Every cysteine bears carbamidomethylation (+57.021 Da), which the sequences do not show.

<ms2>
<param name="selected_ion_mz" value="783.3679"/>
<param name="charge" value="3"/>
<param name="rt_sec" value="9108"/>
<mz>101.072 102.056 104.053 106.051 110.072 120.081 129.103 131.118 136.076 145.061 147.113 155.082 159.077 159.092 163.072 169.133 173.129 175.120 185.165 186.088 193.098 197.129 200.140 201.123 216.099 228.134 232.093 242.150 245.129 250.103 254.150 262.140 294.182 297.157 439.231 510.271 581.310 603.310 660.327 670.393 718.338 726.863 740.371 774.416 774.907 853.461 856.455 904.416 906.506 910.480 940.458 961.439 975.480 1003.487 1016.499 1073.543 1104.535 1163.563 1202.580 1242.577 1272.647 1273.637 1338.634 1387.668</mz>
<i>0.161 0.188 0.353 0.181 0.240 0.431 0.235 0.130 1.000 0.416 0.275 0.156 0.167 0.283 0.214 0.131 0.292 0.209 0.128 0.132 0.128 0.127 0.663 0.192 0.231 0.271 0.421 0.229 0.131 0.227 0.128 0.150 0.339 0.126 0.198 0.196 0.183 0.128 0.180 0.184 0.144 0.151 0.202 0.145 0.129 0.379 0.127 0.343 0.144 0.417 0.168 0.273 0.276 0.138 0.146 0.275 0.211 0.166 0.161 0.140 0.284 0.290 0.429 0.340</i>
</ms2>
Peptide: FPPLGGGGGIGYEANPGVGQAAMSGS [90%]
Elemental formula: C102H154N28O34S
Calculated mass: 2347.0903 Da
Error: -3.6 ppm
Explained intensity: 45%
Backbone bonds with an ion: 11 of 25
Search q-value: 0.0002
Source protein: Splicing factor proline and glutamine rich (SFPQ, A0A1D5P8I3)
Position in protein: 571-596
Taxon: Gallus gallus
Observed mass: 2347.082 Da
Order not fixed by the main ion series: F1-P2, P3-G9, P16-M23
Ion assignments: imm. Q at 101.072, imm. E at 102.056, imm. M at 104.053, y1 at 106.051, imm. F at 120.081, imm. Y at 136.076, y2-H2O at 145.061, y2 at 163.072, int LGG at 228.134, y3-H2O at 232.093, b2 at 245.129, y3 at 250.103, int PGV at 254.150, int PGVGQ at 439.231, int PGVGQA at 510.271, b9 at 740.371, b10 at 853.461, b11 at 910.480, y11 at 961.439, b12 at 1073.543, b13 at 1202.580, b14 at 1273.637, b15 at 1387.668

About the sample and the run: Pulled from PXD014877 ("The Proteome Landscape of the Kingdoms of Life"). The sample: organism: Gallus gallus; fraction: high-pH fraction 7. The proteins were cleaved with trypsin. The instrument in this experiment was Q Exactive; ions were fragmented by HCD.